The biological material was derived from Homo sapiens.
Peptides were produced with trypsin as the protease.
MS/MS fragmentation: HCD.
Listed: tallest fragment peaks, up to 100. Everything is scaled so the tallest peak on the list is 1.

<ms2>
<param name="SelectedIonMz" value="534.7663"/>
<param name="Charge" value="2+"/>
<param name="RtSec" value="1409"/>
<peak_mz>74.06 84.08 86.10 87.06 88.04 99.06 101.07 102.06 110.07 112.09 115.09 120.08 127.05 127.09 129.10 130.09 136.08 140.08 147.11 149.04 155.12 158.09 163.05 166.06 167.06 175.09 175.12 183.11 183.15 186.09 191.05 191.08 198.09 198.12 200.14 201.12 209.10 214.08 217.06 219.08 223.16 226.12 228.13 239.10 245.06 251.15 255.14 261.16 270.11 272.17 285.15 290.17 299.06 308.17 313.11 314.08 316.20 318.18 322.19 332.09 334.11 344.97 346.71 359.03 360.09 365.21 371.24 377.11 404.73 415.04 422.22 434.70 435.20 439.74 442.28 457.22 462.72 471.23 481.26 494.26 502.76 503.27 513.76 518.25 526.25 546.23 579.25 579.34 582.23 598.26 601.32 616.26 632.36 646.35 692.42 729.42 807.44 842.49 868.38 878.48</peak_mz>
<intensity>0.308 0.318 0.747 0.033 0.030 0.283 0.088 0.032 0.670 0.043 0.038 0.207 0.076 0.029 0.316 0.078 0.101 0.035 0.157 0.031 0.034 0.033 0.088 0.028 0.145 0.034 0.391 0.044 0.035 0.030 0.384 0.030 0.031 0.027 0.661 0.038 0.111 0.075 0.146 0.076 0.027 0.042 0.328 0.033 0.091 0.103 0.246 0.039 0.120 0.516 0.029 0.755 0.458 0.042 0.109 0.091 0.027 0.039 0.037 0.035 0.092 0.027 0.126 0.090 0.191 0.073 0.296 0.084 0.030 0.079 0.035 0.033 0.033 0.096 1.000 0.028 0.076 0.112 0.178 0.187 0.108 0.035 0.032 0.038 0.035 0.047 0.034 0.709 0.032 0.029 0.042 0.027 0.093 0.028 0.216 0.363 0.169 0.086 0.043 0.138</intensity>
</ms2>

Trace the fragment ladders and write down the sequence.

Since the precursor at m/z 534.7663 has charge 2+, its neutral mass is 1067.518 Da.

y series, C-terminal residue first, counted from water plus a proton (19.018):
y1 175.12: +156.10 = R
y2 272.17: +97.05 = P
y3 371.24: +99.07 = V
y4 442.28: +71.04 = A
y5 579.34: +137.06 = H
y6 692.42: +113.08 = L/I
y7 807.44: +115.02 = D
y8 878.48: +71.04 = A
Subtracting the last y ion from MH+: 190.05 = M(+15.99) with the terminal +43.01

Beginning at a proton (1.007), read the b ions from the N-terminus:
b1 191.05: +190.04 = M(+15.99) with the terminal +43.01
b(n) 377.11: +186.06 = tentatively W, or A + D, or E + G, order unknown

Spectrum assigned to [Carbamyl]-M[Oxidation]ADLHAVPR (calc. 1067.518 Da). The mass differences alone cannot distinguish L from I.

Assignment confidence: 99%
Peak annotations: 175.12 y1+, 272.17 y2+, 371.24 y3+, 442.28 y4+, 579.34 y5+, 290.17 y5++, 692.42 y6+, 346.71 y6++, 807.44 y7+, 878.48 y8+, 439.74 y8++, 191.05 b1+, 377.11 b3+, 158.09 y1-NH3+, 255.14 y2-NH3+, 198.09 b2-CH4SO+, 313.11 b3-CH4SO+, 163.05 a1+, 502.76 precursor-CH4SO++, 526.25 precursor-NH3++, 209.10 internal HA, 223.16 internal LH-CO, 251.15 internal LH, 308.17 internal HAV, 322.19 internal LHA, 86.10 imm. L/I, 88.04 imm. D, 110.07 imm. H, 112.09 imm. R-NH3